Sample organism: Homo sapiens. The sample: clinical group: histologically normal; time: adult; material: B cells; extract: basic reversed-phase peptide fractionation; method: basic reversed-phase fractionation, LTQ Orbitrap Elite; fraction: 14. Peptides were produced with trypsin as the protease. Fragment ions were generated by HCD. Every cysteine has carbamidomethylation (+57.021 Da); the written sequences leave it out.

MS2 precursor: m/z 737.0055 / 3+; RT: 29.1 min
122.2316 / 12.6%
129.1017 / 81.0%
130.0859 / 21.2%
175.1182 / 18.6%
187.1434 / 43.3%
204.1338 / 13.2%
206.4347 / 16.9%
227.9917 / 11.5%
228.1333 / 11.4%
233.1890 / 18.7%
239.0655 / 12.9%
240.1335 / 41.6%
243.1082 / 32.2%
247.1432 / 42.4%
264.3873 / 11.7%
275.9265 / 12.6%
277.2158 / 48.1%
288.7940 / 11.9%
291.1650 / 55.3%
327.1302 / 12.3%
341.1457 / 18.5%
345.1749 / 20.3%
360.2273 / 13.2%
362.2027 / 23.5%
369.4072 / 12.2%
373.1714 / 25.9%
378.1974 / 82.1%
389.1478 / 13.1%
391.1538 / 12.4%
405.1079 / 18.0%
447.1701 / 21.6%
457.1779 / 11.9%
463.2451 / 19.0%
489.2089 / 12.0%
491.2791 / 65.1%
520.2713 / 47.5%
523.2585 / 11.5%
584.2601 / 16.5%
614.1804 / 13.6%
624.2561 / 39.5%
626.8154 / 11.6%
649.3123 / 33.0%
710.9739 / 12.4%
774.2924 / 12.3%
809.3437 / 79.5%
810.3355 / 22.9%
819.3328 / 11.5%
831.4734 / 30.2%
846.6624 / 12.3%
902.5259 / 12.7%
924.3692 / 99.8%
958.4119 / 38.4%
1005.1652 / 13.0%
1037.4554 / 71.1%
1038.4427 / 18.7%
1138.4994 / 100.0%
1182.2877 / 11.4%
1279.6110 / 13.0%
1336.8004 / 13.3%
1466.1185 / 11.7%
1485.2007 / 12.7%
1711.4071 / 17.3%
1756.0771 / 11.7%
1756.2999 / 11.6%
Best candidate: EKDTQNQNITLDCEGTTNK
Confidence: confident, 99%
Chemical formula: C87H145N27O38S
Monoisotopic mass: 2207.9965 Da
Error: -0.8 ppm
Intensity explained: 44%
Species: Homo sapiens
Neutral mass: 2207.995 Da
Residues whose order the peaks leave open: E1-D3, T4-N8, T17-K19
Fragment ions:
y3+ +TNK	362.2027
y4+ +T	463.2451
y5+ +G	520.2713
y6+ +E	649.3123
y7+ +C	809.3437
y8+ +D	924.3692
y9+ +L	1037.4554
y10+ +T	1138.4994
b3+ +EKD	373.1714
b8+	958.4119
y1-H2O+	129.1017
y1-NH3+	130.0859
b2-H2O+	240.1335
b5-H2O+	584.2601
a3+	345.1749
internal LDC	389.1478
internal DCE	405.1079